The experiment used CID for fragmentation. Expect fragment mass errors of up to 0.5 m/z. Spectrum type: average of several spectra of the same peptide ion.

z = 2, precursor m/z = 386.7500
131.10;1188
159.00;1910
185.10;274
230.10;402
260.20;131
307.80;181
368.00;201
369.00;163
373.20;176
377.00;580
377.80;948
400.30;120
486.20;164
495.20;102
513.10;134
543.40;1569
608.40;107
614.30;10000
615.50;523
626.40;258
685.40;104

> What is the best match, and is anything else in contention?
SAAGLLLK - very high

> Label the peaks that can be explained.
131.10 -> a2; 159.00 -> b2; 230.10 -> b3; 373.20 -> y3; 377.80 -> precursor-H2O++; 543.40 -> y5; 614.30 -> y6; 626.40 -> b7

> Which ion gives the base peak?
mz=614.30; ion=y6; description=the last 6 residues (AGLLLK), charge 1+

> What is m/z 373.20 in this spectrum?
The ion at m/z 373.20 is y3, corresponding to the last 3 residues (LLK), charge 1+.

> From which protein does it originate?
Importin subunit beta-2 (kap104, O14089), residues 67 to 74.

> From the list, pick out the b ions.
b2, b3 and b7.